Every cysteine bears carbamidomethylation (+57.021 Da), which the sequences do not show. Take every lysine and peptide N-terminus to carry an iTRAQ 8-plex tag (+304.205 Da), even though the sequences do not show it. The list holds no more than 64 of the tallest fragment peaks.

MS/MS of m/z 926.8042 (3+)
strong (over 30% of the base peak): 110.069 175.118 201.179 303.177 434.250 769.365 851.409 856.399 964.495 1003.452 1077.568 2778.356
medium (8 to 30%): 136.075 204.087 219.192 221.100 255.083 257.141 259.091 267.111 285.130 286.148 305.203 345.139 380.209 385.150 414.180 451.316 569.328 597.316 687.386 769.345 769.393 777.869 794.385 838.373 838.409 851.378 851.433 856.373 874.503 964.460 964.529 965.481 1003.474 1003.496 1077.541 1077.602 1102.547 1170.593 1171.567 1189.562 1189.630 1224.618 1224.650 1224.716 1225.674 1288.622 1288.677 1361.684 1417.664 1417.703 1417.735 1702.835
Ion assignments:
Imm-H 110.069
Imm-Y 136.075
y1 175.118
y2-NH3 286.148
y2 303.177
int. TQD 345.139
int. EHF 414.180
b1 434.250
a2 569.328
b2 597.316
b4 769.365
b11++ 777.869
y6 794.385
b5-H2O 838.373
y7 851.409
b5 856.399
y8 964.495
b6 1003.474
y9 1077.568
b7 1102.547
b8-H2O 1171.567
b8 1189.562
y10 1224.650
b9 1288.622
y11 1361.684
b10 1417.664
precursor 2778.356
Best hit: EYGDSFVSVEHFLLGFTQDQR (0.90)
Modified residues: only the fixed ones
Molecular formula: C119[13C]7H184N31[15N]O39
Precursor mass error: +10.9 ppm
Backbone bonds with an ion: 16 of 20
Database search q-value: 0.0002
Residues the ladder does not order: G3-D4, F16-D19

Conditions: Sample: Arachis hypogaea. The sample: run type: fraction series; material: shell; extract: high-pH reversed-phase peptide fraction; itraq channels: mixed treatment conditions. enzyme=trypsin. The spectra were recorded on TripleTOF 5600.